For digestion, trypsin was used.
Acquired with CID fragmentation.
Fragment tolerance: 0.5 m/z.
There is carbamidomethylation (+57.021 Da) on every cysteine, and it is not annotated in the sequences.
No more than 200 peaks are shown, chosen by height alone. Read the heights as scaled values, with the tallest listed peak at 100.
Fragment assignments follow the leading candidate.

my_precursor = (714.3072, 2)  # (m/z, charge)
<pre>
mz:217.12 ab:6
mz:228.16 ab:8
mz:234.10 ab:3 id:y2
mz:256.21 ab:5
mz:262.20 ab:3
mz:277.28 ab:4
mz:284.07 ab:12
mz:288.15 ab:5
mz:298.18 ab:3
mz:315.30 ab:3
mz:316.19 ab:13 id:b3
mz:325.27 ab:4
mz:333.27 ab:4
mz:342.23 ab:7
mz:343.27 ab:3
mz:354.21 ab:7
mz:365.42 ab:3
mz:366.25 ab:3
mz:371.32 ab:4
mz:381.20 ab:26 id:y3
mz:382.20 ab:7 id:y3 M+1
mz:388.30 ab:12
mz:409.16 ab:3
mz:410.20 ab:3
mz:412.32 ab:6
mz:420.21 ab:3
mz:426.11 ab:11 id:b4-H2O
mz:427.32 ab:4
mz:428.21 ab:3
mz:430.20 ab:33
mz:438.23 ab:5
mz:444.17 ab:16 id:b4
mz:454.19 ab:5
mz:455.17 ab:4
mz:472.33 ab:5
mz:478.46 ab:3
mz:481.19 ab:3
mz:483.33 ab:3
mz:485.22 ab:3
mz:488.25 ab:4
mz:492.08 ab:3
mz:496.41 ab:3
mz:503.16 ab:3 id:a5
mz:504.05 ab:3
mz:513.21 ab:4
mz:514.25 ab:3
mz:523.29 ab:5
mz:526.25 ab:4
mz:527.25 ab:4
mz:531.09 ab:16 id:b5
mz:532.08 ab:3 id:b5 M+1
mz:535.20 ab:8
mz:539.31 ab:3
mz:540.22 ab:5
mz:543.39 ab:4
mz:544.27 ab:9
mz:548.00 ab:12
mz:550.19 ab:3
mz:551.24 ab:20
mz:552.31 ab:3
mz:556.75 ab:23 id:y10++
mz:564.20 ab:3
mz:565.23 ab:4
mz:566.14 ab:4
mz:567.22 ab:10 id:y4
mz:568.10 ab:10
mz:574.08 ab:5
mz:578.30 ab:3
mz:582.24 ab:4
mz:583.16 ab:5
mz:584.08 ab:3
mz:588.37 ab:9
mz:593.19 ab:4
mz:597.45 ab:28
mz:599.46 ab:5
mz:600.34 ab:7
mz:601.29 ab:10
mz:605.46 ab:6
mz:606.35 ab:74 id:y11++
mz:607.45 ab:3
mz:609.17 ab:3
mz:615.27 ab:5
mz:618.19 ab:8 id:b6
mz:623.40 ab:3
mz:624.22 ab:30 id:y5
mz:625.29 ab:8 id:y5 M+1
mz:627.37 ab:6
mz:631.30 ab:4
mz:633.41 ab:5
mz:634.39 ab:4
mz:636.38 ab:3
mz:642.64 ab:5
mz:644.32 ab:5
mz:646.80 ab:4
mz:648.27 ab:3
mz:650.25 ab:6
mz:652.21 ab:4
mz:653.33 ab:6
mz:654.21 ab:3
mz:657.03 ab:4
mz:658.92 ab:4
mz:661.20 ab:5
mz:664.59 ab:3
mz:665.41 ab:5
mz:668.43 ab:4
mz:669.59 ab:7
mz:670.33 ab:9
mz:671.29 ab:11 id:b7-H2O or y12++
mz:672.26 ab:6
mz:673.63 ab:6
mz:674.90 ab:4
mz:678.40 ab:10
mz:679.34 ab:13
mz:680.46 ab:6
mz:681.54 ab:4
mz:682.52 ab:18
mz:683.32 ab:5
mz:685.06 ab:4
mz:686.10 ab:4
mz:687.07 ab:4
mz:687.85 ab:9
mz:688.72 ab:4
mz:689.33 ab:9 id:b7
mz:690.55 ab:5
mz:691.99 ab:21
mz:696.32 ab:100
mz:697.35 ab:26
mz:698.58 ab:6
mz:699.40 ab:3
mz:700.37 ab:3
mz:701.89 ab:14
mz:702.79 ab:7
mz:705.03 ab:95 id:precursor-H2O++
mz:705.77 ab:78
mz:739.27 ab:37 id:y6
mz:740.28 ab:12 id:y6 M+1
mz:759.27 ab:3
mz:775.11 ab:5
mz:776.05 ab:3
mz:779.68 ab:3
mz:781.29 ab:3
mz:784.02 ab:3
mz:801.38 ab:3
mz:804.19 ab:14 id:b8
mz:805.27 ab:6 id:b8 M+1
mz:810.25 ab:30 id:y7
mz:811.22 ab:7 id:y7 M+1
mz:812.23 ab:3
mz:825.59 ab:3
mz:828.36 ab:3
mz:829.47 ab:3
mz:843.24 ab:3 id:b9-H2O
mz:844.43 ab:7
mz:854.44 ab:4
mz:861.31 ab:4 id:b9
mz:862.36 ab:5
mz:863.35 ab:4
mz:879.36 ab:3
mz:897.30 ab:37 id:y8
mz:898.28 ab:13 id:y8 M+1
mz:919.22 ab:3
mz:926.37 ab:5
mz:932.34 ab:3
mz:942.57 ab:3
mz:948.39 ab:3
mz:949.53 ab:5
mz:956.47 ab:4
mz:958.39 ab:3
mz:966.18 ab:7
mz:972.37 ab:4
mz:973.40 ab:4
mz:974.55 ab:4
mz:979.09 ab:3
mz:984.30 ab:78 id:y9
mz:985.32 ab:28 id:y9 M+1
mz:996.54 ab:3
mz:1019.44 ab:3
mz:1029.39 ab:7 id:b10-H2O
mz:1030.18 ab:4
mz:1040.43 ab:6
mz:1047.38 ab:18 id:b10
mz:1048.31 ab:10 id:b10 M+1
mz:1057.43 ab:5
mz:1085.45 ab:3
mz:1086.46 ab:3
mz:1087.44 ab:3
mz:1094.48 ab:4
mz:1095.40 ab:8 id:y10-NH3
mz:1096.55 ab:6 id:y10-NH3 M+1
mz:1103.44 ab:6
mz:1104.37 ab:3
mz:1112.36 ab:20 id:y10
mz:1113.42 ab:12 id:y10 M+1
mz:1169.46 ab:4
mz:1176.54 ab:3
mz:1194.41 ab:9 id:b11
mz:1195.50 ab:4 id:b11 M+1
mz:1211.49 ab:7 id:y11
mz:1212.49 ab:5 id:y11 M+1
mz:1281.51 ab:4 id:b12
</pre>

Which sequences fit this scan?
SEVQSSADGWM(+15.99)SK
Confidence: high, 99%
Alternative assignments: none in contention

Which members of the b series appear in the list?
b3, b4, b5, b6, b7, b8, b9, b10, b11 and b12.